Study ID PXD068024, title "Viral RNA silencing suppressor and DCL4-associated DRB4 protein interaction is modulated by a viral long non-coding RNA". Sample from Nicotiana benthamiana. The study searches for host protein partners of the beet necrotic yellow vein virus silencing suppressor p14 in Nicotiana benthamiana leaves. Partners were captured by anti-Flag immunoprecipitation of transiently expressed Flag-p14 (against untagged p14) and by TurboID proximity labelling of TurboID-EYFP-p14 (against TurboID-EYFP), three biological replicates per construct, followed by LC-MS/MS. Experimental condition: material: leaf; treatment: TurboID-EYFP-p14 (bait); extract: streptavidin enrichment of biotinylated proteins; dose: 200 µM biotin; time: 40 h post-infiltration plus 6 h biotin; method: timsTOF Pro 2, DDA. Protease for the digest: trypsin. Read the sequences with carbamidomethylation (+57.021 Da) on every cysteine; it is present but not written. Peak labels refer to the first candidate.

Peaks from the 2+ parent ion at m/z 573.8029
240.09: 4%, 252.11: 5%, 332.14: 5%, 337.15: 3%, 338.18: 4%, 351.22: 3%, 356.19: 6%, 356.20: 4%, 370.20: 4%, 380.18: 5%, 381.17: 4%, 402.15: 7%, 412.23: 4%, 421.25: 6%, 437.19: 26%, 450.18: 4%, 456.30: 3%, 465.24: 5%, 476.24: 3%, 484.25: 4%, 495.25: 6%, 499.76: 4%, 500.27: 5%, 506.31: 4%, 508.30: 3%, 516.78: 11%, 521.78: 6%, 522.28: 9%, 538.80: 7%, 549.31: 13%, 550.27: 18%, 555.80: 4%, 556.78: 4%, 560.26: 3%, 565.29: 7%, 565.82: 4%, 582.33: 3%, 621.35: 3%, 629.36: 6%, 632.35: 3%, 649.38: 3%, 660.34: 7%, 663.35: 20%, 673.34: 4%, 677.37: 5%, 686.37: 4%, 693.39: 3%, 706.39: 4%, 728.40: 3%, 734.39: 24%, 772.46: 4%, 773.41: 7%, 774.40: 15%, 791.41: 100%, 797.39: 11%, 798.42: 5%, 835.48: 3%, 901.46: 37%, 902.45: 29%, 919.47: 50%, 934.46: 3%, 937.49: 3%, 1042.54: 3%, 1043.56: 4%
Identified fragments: 437.19 [y4] | 550.27 [y5 +L] | 663.35 [y6 +L] | 734.39 [y7 +A] | 791.41 [y8 +G] | 919.47 [y9 +Q] | 516.78 [y10^2 +L] | 356.19 [b3 +NLQ] | 484.25 [b5 +GA] | 773.41 [y8-H2O] | 901.46 [y9-H2O] | 902.45 [y9-NH3] | 338.18 [b3-H2O] | 693.39 [b7-NH3] | 565.29 [parent-NH3^2] | 370.20 [internal LQGA] | 421.25 [internal LLGH]
ID: NLQGALLGHHS (99%)
Chemical formula: C49H79N17O15
Monoisotopic mass: 1145.5942 Da
Precursor error: -2.5 ppm
Matched intensity: 61%
Cleavages seen: 7 of 10